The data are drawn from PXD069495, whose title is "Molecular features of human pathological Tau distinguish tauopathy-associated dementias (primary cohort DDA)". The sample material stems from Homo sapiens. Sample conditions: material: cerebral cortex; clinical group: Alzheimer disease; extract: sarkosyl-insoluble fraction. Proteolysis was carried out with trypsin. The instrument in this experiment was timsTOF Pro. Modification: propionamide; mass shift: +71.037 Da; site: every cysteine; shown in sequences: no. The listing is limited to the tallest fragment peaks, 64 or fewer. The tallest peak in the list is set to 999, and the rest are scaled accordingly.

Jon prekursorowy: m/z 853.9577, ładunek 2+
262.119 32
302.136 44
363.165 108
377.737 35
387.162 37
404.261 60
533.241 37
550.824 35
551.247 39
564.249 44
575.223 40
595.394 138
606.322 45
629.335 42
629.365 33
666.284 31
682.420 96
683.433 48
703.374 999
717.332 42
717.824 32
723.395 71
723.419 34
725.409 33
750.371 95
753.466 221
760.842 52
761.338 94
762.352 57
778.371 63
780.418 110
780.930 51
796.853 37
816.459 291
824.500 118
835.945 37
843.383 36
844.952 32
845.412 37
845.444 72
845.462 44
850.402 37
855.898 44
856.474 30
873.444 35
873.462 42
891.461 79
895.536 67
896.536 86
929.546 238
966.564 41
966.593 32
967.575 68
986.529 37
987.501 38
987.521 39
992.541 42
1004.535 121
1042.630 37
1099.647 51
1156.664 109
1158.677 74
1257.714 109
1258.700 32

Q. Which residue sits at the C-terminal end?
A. That is arginine (R).

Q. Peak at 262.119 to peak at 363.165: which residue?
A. Gap of 101.046 observed, consistent with residue mass 101.048 for threonine (T).

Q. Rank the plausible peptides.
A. FNTSTGGLLLPSDTKR
Certainty: near certain, 99%

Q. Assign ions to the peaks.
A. 262.119 (b(2)), 363.165 (b(3)), 404.261 (y(3)), 533.241 (b(5)-H2O), 551.247 (b(5)), 606.322 (y(5)), 629.365 (y(12)++), 703.374 (y(6)), 723.395 (y(14)++), 761.338 (b(8)-NH3), 778.371 (b(8)), 780.418 (y(15)++), 816.459 (y(7)), 844.952 (prec-H2O++), 845.444 (prec-NH3++), 873.444 (b(9)-H2O), 891.461 (b(9)), 929.546 (y(8)), 986.529 (b(10)-H2O), 987.521 (b(10)-NH3), 1004.535 (b(10)), 1042.630 (y(9)), 1099.647 (y(10)), 1156.664 (y(11)), 1257.714 (y(12))

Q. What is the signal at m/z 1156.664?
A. The m/z 1156.664 peak is y(11), meaning the last 11 residues (GGLLLPSDTKR), charge 1+.

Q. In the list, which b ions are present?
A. b2, b3, b5, b8, b9 and b10.